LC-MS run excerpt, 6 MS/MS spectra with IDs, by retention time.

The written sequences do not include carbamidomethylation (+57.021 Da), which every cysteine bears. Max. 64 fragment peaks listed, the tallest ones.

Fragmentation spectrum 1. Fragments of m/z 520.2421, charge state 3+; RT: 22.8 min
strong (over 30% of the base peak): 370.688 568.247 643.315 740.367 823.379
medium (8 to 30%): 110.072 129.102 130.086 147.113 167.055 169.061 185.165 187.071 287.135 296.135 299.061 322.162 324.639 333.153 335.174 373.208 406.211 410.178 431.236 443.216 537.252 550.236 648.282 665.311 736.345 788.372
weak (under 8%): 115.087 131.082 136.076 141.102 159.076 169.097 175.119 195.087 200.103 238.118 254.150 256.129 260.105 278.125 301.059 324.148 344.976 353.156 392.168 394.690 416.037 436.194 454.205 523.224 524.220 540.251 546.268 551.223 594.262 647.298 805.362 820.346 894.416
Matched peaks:
147.11: y1
335.17: y3
406.21: y4
537.25: y5
159.08: b2
296.14: b3
353.16: b4
454.21: b5
568.25: b6
333.15: b7^2+
129.10: y1-H2O
130.09: y1-NH3
278.13: b3-H2O
436.19: b5-H2O
550.24: b6-H2O
551.22: b6-NH3
324.15: b7-H2O^2+
324.64: b7-NH3^2+
805.36: b9-H2O
131.08: a2
540.25: a6
141.10: PA-CO internal
169.10: PA internal
195.09: HG internal
200.10: AQ internal
238.12: PAS-H2O internal
256.13: PAS internal
260.11: QM internal
287.14: SAQ internal
410.18: HGTN internal
110.07: imm H
Sequence: SAHGTNPASAQMAGMK
P(correct): 0.99
PTMs: none
Formula: C62H103N21O22S2
Cleavages seen: 10 of 15
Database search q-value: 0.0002
From protein: Glycine cleavage system P protein (GLDC, A0A671UIU6)
Residues: 662-677

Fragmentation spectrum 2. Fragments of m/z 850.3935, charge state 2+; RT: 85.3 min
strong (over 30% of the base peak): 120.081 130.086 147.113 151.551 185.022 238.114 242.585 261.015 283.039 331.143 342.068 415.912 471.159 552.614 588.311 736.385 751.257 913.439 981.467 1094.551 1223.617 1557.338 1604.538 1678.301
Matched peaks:
147.11: y1
588.31: y5
981.47: y8
1094.55: y9
331.14: b3
130.09: y1-NH3
Sequence: AMQM[+15.9949]QLYETPTGWK
P(correct): 0.90
PTMs: oxidation on M4
Formula: C75H114N18O23S2
Cleavages seen: 5 of 13
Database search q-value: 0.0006
From protein: Phosphoglucomutase 1 (efcab7, A0A671W646)
Residues: 428-441

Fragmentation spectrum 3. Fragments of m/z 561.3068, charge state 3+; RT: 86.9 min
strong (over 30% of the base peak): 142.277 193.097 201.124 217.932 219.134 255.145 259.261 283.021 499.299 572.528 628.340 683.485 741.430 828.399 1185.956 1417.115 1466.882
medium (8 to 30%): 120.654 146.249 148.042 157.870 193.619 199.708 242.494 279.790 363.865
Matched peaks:
499.30: y4
628.34: y5
741.43: y6
828.40: b9
255.15: y2-NH3
Sequence: AYAHITGGGLLENIPR
P(correct): 0.90
PTMs: none
Formula: C75H120N22O22
Cleavages seen: 4 of 15
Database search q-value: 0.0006
From protein: Trifunctional purine biosynthetic protein adenosine-3 (GART, A0A671XRT1)
Residues: 676-691

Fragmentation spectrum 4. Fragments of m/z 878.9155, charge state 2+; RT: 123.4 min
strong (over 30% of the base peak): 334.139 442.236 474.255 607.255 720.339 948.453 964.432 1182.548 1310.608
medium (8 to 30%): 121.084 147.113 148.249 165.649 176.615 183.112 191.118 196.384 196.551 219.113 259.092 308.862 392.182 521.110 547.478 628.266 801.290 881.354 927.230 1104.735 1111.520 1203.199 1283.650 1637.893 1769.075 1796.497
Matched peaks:
147.11: y1
607.26: y5
720.34: y6
948.45: y8
1111.52: y9
1182.55: y10
1310.61: y12
219.11: b2
334.14: b3
191.12: a2
392.18: YEV internal
Sequence: FADLGAAYEVLSDEEK
P(correct): 0.99
PTMs: none
Formula: C78H117N17O29
Cleavages seen: 9 of 15
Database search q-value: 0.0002

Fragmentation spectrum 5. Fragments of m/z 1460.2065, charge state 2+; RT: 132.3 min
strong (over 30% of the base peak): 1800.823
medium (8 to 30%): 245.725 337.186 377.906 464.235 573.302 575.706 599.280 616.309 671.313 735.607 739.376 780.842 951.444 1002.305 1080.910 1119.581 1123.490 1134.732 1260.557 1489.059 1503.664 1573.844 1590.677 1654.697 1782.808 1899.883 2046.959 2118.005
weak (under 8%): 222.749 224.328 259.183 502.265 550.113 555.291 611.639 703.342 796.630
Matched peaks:
464.24: y4
951.44: y8
1123.49: y10
1260.56: y11
1503.66: y13
1590.68: y14
1800.82: y16
1899.88: y17
2046.96: y18
2118.01: y19
616.31: b6
703.34: b7
1119.58: b11
1782.81: y16-H2O
599.28: b6-NH3
573.30: PASVAF internal
Sequence: IGYNPASVAFVPISGWHGDNMLETSEK
P(correct): 0.90
PTMs: none
Formula: C131H195N33O41S
Cleavages seen: 12 of 26
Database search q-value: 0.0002

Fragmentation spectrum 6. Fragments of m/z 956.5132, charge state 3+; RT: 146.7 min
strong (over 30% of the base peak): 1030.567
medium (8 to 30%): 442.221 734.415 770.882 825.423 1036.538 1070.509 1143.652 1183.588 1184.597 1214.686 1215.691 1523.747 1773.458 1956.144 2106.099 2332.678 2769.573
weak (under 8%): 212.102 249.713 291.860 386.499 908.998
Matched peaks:
734.42: y6
1030.57: y9
1143.65: y10
1214.69: y11
212.10: b3
825.42: b10
1070.51: b13
1183.59: b14
1184.60: b14 M+1
1215.69: y11 M+1
Sequence: GPGFGVGGPVGGMLAGQTIALPAQGLIEFR
P(correct): 0.90
PTMs: none
Formula: C130H207N35O36S
Cleavages seen: 8 of 29
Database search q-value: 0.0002
From protein: Purine rich element binding protein B (PURB, A0A671TQU0)
Residues: 159-188

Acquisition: The sample analysed here came from Sparus aurata. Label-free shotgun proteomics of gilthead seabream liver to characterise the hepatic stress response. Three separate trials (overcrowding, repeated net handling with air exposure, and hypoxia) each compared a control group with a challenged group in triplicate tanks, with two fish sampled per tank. Protein digestion was performed with trypsin. The instrument in this experiment was Q Exactive.